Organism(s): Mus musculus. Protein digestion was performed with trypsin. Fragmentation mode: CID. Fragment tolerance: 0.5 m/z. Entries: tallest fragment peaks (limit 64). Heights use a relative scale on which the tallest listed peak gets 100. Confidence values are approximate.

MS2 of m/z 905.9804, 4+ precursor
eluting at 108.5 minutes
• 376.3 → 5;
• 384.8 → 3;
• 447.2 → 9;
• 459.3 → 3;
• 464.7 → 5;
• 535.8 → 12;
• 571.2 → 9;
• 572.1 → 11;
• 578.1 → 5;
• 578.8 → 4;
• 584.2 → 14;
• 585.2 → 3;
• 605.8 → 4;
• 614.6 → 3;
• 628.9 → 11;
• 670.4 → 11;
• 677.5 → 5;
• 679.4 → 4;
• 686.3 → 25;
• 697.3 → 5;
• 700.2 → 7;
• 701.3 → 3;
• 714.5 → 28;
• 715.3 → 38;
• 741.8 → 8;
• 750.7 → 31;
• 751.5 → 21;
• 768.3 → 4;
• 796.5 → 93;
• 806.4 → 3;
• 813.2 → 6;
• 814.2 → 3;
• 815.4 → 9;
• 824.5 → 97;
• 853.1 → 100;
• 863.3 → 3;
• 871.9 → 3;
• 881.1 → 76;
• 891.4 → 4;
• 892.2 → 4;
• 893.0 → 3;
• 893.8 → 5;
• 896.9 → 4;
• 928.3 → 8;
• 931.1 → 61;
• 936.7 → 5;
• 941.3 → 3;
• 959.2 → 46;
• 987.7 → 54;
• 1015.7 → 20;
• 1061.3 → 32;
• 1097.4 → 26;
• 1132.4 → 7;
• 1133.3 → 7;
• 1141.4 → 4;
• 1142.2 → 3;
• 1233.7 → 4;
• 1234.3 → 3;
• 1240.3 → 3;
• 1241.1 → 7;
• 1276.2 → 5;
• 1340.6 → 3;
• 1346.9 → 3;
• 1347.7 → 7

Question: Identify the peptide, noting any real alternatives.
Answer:
1) [TMT6plex]-SAAIGALQEASEAYLVGLFEDTNLC[Carbamidomethyl]AIHAK[TMT6plex]: 99%

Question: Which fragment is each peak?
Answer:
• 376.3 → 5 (y1+);
• 384.8 → 3 (unknown);
• 447.2 → 9 (y2+);
• 459.3 → 3 (unknown);
• 464.7 → 5 (y6++);
• 535.8 → 12 (b9++);
• 571.2 → 9 (b10++);
• 572.1 → 11 (b4+);
• 578.1 → 5 (unknown);
• 578.8 → 4 (unknown);
• 584.2 → 14 (y3+);
• 585.2 → 3 (y3+ 13C);
• 605.8 → 4 (unknown);
• 614.6 → 3 (unknown);
• 628.9 → 11 (y9++);
• 670.4 → 11 (unknown);
• 677.5 → 5 (unknown);
• 679.4 → 4 (unknown);
• 686.3 → 25 (y10++);
• 697.3 → 5 (y4+);
• 700.2 → 7 (b6+);
• 701.3 → 3 (b6+ 13C);
• 714.5 → 28 (unknown);
• 715.3 → 38 (unknown);
• 741.8 → 8 (unknown);
• 750.7 → 31 (y11++);
• 751.5 → 21 (unknown);
• 768.3 → 4 (y5+);
• 796.5 → 93 (unknown);
• 806.4 → 3 (unknown);
• 813.2 → 6 (b7+);
• 814.2 → 3 (b7+ 13C);
• 815.4 → 9 (unknown);
• 824.5 → 97 (y12++);
• 853.1 → 100 (b15++);
• 863.3 → 3 (unknown);
• 871.9 → 3 (unknown);
• 881.1 → 76 (y13++);
• 891.4 → 4 (unknown);
• 892.2 → 4 (unknown);
• 893.0 → 3 (unknown);
• 893.8 → 5 (unknown);
• 896.9 → 4 (unknown);
• 928.3 → 8 (y6+);
• 931.1 → 61 (b17++);
• 936.7 → 5 (unknown);
• 941.3 → 3 (b8+);
• 959.2 → 46 (y15++);
• 987.7 → 54 (b18++);
• 1015.7 → 20 (y16++);
• 1061.3 → 32 (b19++);
• 1097.4 → 26 (y17++);
• 1132.4 → 7 (y18++);
• 1133.3 → 7 (unknown);
• 1141.4 → 4 (b10+);
• 1142.2 → 3 (b10+ 13C);
• 1233.7 → 4 (unknown);
• 1234.3 → 3 (unknown);
• 1240.3 → 3 (unknown);
• 1241.1 → 7 (unknown);
• 1276.2 → 5 (y21++);
• 1340.6 → 3 (unknown);
• 1346.9 → 3 (unknown);
• 1347.7 → 7 (unknown)

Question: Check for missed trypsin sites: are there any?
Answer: No, none.

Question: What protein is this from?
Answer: Histone H3.3 (H3-3a, P84244), residues 87 to 116 (other genes whose proteins hold it: 2).

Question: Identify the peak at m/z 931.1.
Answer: Peak at m/z 931.1, assigned b17++: the first 17 residues (SAAIGALQEASEAYLVG), charge 2+.